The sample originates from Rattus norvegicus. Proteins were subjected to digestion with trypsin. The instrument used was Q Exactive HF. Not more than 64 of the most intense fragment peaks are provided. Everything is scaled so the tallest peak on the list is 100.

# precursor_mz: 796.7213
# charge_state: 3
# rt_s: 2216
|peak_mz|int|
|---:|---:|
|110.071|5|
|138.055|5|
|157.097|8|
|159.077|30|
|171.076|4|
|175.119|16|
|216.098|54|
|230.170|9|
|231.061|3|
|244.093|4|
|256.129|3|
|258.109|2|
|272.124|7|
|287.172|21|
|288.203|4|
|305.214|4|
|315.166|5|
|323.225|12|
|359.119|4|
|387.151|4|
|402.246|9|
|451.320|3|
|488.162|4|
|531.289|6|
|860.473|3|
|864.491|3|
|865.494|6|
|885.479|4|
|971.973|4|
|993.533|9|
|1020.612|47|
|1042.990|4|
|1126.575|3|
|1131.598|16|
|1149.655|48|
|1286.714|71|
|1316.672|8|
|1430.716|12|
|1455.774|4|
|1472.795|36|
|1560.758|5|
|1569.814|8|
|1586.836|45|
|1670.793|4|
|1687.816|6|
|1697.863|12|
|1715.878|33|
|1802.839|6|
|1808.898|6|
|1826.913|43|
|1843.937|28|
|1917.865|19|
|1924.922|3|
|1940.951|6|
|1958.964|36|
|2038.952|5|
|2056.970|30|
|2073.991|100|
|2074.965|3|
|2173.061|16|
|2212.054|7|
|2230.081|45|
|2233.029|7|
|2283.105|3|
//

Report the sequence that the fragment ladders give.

In neutral form, the 3+ precursor at m/z 796.7213 has a mass of 2387.142 Da.

y series read C-terminus first; origin at water plus a proton (19.018):
y1 175.119: +156.101 = R
y2 288.203: +113.084 = L/I
y3 402.246: +114.043 = N
y4 531.289: +129.043 = E
y6 1020.612: +489.323 = a gap that fits G + K(+304.21) (order open)
y7 1149.655: +129.043 = E
y8 1286.714: +137.059 = H
y9 1472.795: +186.081 = W
y10 1586.836: +114.041 = N
y11 1715.878: +129.042 = E
y12 1843.937: +128.059 = Q
y13 1958.964: +115.027 = D
y14 2073.991: +115.027 = D
y15 2173.061: +99.070 = V
y16 2230.081: +57.020 = G
Going from the last y ion to the whole peptide (MH+): 158.07 = a gap that fits A + S, or G + T (order open)

b series, reading in from the N-terminus, initial value a proton (1.007):
b2 159.077: +158.070 = a gap that fits A + S, or G + T (order open)
b3 216.098: +57.021 = G
b4 315.166: +99.068 = V

From these steps alone: [158.070 Da]GVDDQENWHE[489.323 Da]ENLR. Each L may be isoleucine.

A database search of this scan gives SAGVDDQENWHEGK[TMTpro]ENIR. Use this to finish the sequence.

Gap 158.070 -> SA (158.069)
Gap 489.323 -> GK[TMTpro] (489.324)
Whole peptide: calculated 2387.143 Da, measured 2387.142.

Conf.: 99%
Fragment annotation: y1 175.119; y2 288.203; y3 402.246; y4 531.289; y6 1020.612; y7 1149.655; y8 1286.714; y9 1472.795; y10 1586.836; y11 1715.878; y12 1843.937; y13 1958.964; y14 2073.991; y15 2173.061; y16 2230.081; b2 159.077; b3 216.098; b4 315.166; y9-NH3 1455.774; y10-NH3 1569.814; y11-H2O 1697.863; y12-NH3 1826.913; y13-H2O 1940.951; y14-NH3 2056.970; y16-H2O 2212.054; y17-H2O 2283.105; a4 287.172; internal-GV 157.097; internal-DD 231.061; internal-DQ 244.093; internal-QE 258.109; internal-GVD 272.124; internal-DDQ 359.119; internal-GVDD 387.151; internal-DDQE 488.162; Imm-H 110.071; whole tag 305.214